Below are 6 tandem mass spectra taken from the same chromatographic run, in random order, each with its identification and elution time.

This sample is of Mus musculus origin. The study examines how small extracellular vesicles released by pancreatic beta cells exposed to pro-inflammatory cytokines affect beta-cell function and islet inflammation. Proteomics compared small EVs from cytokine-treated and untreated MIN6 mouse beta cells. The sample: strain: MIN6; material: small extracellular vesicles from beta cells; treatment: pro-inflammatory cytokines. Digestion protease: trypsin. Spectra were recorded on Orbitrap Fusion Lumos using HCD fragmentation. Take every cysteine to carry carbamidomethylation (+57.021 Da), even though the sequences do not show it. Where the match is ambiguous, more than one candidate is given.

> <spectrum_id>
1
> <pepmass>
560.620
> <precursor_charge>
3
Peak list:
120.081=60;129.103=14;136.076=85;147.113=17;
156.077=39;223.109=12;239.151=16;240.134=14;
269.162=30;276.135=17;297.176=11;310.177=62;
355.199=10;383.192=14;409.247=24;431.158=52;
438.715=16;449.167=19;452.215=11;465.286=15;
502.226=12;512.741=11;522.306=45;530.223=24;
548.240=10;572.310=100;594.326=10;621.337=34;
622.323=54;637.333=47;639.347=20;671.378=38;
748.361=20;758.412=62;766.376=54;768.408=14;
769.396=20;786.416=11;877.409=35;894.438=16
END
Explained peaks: {"y1": 156.077, "y2": 269.162, "y4": 465.286, "y5": 522.306, "y6": 637.333, "y7": 766.376, "y8": 894.438, "b6": 639.347, "b7": 786.416, "y7-H2O": 748.361, "y8-NH3": 877.409, "y8-H2O^2": 438.715, "y9-NH3^2": 512.741, "b2-H2O": 239.151, "b2-NH3": 240.134, "b4-NH3": 452.215, "b6-H2O": 621.337, "b6-NH3": 622.323, "b7-H2O": 768.408, "b7-NH3": 769.396, "int FQ": 276.135, "int PDGI": 383.192, "Imm-F": 120.081}
Candidates, best first:
* QKPDGIFQEDGPVIH (0.99)
Retention time: 58.1 min

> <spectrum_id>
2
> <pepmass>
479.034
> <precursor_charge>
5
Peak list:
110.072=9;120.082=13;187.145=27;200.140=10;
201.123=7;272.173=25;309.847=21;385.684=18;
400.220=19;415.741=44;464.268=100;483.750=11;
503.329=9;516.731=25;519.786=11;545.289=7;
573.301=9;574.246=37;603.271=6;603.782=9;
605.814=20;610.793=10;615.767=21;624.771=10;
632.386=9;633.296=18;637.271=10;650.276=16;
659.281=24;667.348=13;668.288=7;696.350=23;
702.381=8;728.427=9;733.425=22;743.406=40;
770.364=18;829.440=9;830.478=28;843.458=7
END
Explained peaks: {"y4": 503.329, "y6": 733.425, "y7": 830.478, "y7^2": 415.741, "y8^2": 464.268, "y8^3": 309.847, "b5": 633.296, "b6": 770.364, "b6^2": 385.684, "b8^2": 516.731, "b9^2": 574.246, "b10^2": 624.771, "b11^2": 668.288, "y9-H2O^2": 519.786, "b10-H2O^2": 615.767, "b11-H2O^2": 659.281, "int TV": 201.123, "Imm-H": 110.072, "Imm-F": 120.082}
Candidates, best first:
* N(deam)RDFVHFDDTSEPPTETVRK (0.95)
Retention time: 49.7 min

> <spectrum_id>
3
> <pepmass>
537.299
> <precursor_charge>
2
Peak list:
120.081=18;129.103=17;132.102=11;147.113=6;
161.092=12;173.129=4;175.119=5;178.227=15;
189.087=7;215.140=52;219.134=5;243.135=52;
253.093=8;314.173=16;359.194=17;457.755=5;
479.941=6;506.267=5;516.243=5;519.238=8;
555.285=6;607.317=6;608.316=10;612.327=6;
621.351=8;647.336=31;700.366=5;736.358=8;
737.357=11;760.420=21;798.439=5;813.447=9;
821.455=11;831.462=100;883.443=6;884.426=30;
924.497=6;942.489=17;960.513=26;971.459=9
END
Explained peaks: {"y1": 132.102, "y2": 219.134, "y6": 519.238, "y7": 647.336, "y8": 760.420, "y9": 831.462, "y10": 960.513, "b2": 243.135, "b3": 314.173, "b8": 798.439, "b10": 942.489, "y9-H2O": 813.447, "b10-H2O": 924.497, "a2": 215.140}
Candidates, best first:
* LEALKEGGGSL (0.99)
Retention time: 47.8 min

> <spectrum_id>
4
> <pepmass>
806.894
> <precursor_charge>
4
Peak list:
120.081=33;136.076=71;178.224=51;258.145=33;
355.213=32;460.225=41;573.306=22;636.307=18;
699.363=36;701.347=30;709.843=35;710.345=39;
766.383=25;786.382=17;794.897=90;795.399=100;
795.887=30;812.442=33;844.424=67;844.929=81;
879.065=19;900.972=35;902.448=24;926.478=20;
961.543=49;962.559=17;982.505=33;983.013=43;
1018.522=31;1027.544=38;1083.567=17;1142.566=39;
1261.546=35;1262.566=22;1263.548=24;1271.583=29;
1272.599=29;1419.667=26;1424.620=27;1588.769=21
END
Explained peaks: {"y3": 355.213, "y6": 699.363, "y7": 812.442, "y8": 926.478, "y9": 1027.544, "y10": 1142.566, "y11": 1271.583, "y11^2": 636.307, "y12^2": 709.843, "y13^2": 766.383, "y14": 1588.769, "y14^2": 794.897, "y15^2": 844.424, "y16^2": 900.972, "y17^2": 982.505, "b3": 258.145, "b5": 460.225, "b6": 573.306, "b12": 1261.546, "b13": 1424.620, "y14-NH3^2": 786.382, "Imm-F": 120.081, "Imm-Y": 136.076, "y12^2 isotope": 710.345, "y14^2 isotope": 795.399, "y15^2 isotope": 844.929, "y17^2 isotope": 983.013}
Candidates, best first:
* SAVMALQEACEAYLVGLFEDTNLCAIHAK (0.99)
Retention time: 99.8 min

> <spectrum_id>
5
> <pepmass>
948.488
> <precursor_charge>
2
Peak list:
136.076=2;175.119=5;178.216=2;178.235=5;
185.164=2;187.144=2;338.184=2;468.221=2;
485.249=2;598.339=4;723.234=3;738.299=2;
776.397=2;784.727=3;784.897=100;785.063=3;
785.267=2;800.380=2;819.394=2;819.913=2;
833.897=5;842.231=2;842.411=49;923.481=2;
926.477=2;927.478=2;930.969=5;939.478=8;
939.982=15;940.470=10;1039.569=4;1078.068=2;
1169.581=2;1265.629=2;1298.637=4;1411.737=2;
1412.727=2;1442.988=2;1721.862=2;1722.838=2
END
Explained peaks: {"y1": 175.119, "y2": 338.184, "y3": 485.249, "y4": 598.339, "y8": 1039.569, "y14^2": 784.897, "y15^2": 842.411, "b12": 1169.581, "b13": 1298.637, "b14": 1411.737, "b16": 1721.862, "y3-NH3": 468.221, "y10-NH3": 1265.629, "y15-NH3^2": 833.897, "a2": 185.164, "prec-H2O^2": 939.478, "prec-NH3^2": 939.982, "Imm-Y": 136.076}
Candidates, best first:
* LVN(deam)GASANEGRVEIFYR (0.99)
Retention time: 59.5 min

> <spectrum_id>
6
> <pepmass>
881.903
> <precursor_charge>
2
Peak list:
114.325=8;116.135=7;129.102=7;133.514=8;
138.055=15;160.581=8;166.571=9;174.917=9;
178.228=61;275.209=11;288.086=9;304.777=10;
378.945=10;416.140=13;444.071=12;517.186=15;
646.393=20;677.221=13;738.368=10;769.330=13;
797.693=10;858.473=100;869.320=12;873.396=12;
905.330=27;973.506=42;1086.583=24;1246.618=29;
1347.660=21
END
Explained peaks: {"y2": 275.209, "y6": 646.393, "y8": 858.473, "y9": 973.506, "y10": 1086.583, "y11": 1246.618, "y12": 1347.660, "y13^2": 738.368, "b3": 288.086, "b4": 416.140, "b5": 517.186, "b6": 677.221, "b8": 905.330, "y1-H2O": 129.102, "prec-NH3^2": 873.396}
Candidates, best first:
* N(deam)GDQTCLDPDSANVKK (0.98)
Retention time: 32.3 min